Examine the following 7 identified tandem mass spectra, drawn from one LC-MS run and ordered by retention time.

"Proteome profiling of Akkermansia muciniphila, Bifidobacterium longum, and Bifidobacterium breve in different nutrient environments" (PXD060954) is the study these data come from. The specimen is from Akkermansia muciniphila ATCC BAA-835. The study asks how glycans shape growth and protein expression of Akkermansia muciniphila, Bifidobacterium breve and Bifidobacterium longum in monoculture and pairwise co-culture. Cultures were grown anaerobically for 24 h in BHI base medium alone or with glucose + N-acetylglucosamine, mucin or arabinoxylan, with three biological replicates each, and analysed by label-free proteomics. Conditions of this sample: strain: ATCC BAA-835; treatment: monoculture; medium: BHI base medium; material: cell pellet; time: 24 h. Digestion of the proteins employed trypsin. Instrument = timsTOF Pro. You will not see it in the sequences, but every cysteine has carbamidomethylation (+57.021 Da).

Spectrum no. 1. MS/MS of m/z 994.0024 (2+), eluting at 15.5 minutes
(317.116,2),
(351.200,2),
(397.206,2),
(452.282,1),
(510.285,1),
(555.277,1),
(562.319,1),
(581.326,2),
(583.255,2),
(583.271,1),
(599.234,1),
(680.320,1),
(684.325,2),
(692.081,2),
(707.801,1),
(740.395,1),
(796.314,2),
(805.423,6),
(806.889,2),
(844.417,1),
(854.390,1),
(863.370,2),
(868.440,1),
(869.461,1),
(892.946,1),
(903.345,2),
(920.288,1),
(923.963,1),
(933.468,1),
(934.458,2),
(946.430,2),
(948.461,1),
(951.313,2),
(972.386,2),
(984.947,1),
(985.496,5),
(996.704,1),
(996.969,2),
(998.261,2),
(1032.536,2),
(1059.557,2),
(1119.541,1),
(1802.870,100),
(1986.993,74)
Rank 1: AIPGIEGETSVENQGSSLAK - fairly confident, 90%
Modified residues: none | Intensity explained: 79% | Source protein: Glycoside hydrolase family 31 (Amuc_1008, B2UQU9) | Position in protein: 949-968 | Taxon: Akkermansia muciniphila | Measured neutral mass: 1985.990 Da | Cleavage: one end was not made by the enzyme
Ion assignments:
562.319,y6
933.468,y9
1032.536,y10
1802.870,y18
452.282,b5
581.326,b6
868.440,b9
844.417,y17-18^2+
892.946,y18-18^2+
985.496,parent-17^2+
1986.993,parent
397.206,internal PGIE
583.271,internal PGIEGE

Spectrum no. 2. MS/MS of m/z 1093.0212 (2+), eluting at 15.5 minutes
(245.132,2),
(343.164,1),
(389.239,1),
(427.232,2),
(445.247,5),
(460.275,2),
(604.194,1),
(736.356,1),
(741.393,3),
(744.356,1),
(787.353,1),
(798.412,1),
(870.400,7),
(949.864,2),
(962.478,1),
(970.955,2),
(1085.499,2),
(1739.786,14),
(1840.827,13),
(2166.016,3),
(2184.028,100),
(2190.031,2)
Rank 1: LMVTPAQGYSNSQAM[+15.9949]EALEK at M+1 - fairly confident, 90%
Modified residues: oxidation on M15 | Intensity explained: 91% | Source protein: Transporter, hydrophobe/amphiphile efflux-1 (HAE1) family (Amuc_2042, B2UP81) | Position in protein: 830-849 | Taxon: Akkermansia muciniphila | Measured neutral mass: 2184.028 Da (M+1 peak)
Ion assignments:
389.239,y3
460.275,y4
736.356,y6
1739.786,y16
870.400,y16^2+
1840.827,y17
245.132,b2
445.247,b4
741.393,b7
798.412,b8
427.232,b4-18
2184.028,parent

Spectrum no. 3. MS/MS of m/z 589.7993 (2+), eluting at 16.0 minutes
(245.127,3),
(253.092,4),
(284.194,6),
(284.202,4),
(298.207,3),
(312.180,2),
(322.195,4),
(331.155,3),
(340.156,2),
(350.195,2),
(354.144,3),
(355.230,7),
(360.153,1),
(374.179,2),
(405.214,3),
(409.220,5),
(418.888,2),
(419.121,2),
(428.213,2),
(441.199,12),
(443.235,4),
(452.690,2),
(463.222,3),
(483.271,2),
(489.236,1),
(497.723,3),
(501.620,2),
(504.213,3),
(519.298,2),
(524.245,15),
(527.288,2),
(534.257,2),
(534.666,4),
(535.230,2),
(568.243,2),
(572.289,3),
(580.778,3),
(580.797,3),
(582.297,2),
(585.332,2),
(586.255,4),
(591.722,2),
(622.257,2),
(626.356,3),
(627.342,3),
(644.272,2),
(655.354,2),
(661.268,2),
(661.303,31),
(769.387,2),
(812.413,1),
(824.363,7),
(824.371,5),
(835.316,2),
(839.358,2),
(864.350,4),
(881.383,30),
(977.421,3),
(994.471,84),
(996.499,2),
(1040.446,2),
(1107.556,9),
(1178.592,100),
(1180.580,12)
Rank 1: AILGYHDFSR - confident, 99%
Modified residues: none | Intensity explained: 73% | Source protein: Polysaccharide deacetylase (Amuc_1616, B2ULZ2) | Position in protein: 131-140 | Taxon: Akkermansia muciniphila | Measured neutral mass: 1177.584 Da | Cleavage: one end was not made by the enzyme
Ion assignments:
409.220,y3
524.245,y4
661.303,y5
331.155,y5^2+
824.371,y6
881.383,y7
441.199,y7^2+
994.471,y8
1107.556,y9
298.207,b3
355.230,b4
655.354,b6
245.127,y2-17
644.272,y5-17
864.350,y7-17
580.797,parent-18^2+
1178.592,parent
253.092,internal HD
284.194,internal ILG

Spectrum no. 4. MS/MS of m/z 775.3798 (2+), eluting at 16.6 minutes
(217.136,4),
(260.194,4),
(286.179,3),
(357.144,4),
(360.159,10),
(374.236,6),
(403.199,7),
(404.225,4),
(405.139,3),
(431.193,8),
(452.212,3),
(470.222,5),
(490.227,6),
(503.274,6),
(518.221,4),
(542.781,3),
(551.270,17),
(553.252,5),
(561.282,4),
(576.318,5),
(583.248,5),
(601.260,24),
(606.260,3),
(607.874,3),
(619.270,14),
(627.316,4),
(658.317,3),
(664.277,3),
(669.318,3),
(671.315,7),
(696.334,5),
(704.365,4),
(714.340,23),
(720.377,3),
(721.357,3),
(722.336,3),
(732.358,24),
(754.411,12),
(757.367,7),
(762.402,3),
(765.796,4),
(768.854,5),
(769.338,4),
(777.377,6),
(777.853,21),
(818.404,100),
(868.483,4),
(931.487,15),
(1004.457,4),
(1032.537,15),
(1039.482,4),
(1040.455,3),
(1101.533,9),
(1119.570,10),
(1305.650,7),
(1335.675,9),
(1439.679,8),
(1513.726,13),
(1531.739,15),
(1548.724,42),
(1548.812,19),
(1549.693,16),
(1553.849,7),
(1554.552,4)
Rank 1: MLDASTLPM[+15.9949]AENLK - confident, 98%
Modified residues: oxidation on M9 | Intensity explained: 49% | Source protein: Fructose-bisphosphate aldolase (Amuc_0721, B2UQ23) | Position in protein: 129-142 | Taxon: Akkermansia muciniphila | Measured neutral mass: 1548.745 Da | Cleavage: one end was not made by the enzyme
Ion assignments:
260.194,y2
374.236,y3
503.274,y4
721.357,y6
818.404,y7
931.487,y8
1032.537,y9
1119.570,y10
1305.650,y12
360.159,b3
431.193,b4
518.221,b5
619.270,b6
732.358,b7
754.411,y7-64
601.260,b6-18
714.340,b7-18
217.136,a2
403.199,a4
704.365,a7

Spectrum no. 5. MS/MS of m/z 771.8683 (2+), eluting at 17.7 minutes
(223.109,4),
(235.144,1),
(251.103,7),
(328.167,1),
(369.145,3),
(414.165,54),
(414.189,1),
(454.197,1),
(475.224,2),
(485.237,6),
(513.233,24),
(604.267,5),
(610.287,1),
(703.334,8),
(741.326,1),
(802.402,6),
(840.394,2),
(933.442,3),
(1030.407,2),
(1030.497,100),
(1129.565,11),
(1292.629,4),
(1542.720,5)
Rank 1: SYYVPMVVEQDGR - confident, 99%
Modified residues: none | Intensity explained: 97% | Source protein: ATP-dependent Clp protease proteolytic subunit (clpP, B2UQZ2) | Position in protein: 14-26 | Taxon: Akkermansia muciniphila | Measured neutral mass: 1541.722 Da | Cleavage: one end was not made by the enzyme
Ion assignments:
475.224,y4
604.267,y5
703.334,y6
802.402,y7
933.442,y8
1030.497,y9
1129.565,y10
1292.629,y11
251.103,b2
414.165,b3
513.233,b4
610.287,b5
741.326,b6
840.394,b7
223.109,a2
485.237,a4
1542.720,parent
328.167,internal VPM

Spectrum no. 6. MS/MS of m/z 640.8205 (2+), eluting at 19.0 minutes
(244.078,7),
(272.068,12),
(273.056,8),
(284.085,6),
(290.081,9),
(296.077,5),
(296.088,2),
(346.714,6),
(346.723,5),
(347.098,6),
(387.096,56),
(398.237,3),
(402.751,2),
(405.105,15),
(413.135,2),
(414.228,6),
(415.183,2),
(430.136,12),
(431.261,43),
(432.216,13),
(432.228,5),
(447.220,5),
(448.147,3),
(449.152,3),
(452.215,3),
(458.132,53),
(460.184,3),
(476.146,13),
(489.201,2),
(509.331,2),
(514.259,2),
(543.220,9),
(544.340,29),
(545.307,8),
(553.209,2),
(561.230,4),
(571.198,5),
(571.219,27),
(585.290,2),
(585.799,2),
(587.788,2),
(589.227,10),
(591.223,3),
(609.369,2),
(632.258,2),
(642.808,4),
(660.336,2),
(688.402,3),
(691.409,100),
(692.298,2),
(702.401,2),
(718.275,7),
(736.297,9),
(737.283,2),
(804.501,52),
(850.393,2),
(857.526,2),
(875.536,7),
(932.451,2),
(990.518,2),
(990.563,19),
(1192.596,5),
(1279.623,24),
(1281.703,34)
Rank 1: ECDAIFIGNLK at M+1 - confident, 99%
Modified residues: only the fixed ones | Intensity explained: 69% | Source protein: GMP synthase (glutamine-hydrolyzing) (Amuc_0738, B2UQ39) | Position in protein: 408-418 | Taxon: Akkermansia muciniphila | Measured neutral mass: 1279.626 Da (M+1 peak)
Ion assignments:
431.261,y4
544.340,y5
691.409,y6
804.501,y7
402.751,y7^2+
875.536,y8
990.563,y9
290.081,b2
405.105,b3
476.146,b4
589.227,b5
736.297,b6
414.228,y4-17
272.068,b2-18
387.096,b3-18
458.132,b4-18
571.219,b5-18
718.275,b6-18
448.147,a4
561.230,a5
398.237,internal IGNL
447.220,internal DAIF
460.184,internal CDAI

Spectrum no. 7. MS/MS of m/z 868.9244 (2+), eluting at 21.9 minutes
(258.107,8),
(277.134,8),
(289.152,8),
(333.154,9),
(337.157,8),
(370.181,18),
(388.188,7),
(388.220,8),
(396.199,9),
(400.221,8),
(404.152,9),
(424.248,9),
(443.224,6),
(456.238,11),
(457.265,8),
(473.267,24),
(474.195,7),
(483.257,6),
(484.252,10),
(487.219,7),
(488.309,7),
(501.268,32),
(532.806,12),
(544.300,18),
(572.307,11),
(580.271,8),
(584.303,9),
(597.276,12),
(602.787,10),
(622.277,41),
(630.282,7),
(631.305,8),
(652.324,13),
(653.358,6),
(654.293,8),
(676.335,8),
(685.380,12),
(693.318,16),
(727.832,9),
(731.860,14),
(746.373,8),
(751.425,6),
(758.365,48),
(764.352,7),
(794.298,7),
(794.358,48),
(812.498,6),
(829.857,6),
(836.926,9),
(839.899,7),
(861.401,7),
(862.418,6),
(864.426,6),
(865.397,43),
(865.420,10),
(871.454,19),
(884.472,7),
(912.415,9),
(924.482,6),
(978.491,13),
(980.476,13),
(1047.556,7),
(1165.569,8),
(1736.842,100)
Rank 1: ASSAALADALATAGCVMR at M+1 - fairly confident, 90%
Modified residues: only the fixed ones | Intensity explained: 35% | Source protein: FAD:protein FMN transferase (Amuc_1186, B2URC6) | Position in protein: 243-260 | Taxon: Akkermansia muciniphila | Measured neutral mass: 1735.834 Da (M+1 peak)
Ion assignments:
622.277,y5
693.318,y6
794.358,y7
865.397,y8
978.491,y9
388.188,b5
501.268,b6
572.307,b7
758.365,b9
871.454,b10
483.257,b6-18
924.482,b11-18
258.107,internal ADA